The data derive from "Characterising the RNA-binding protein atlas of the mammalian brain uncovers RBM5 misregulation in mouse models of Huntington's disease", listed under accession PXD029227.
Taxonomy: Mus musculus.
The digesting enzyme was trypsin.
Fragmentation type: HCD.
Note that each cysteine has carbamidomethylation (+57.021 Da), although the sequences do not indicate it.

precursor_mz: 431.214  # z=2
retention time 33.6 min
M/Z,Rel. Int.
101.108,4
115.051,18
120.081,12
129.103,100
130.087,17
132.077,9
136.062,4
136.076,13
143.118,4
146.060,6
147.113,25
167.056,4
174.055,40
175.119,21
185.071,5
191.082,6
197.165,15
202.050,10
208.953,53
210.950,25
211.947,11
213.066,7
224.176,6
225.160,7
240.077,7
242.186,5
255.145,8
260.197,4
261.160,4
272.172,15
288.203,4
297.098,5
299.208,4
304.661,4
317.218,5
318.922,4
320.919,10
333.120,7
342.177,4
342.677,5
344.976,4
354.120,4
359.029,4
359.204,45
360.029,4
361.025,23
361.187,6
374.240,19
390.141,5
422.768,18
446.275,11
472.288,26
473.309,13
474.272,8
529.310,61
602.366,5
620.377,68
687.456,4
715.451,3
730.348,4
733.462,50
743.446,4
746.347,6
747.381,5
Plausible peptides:
* GGW[+31.9898]GISPR (0.90)
Elemental formula: C37H56N12O12; Calculated monoisotopic mass: 860.4141 Da; Share of listed intensity explained: 24%; Precursor neutral mass: 860.413 Da
Ion assignments:
b2: 115.051
y1: 175.119
y2-NH3: 255.145
y2: 272.172
b3: 333.120
y3-NH3: 342.177
y3: 359.204
b4: 390.141
y4: 472.288
y5: 529.310
y6-NH3: 730.348
y6: 747.381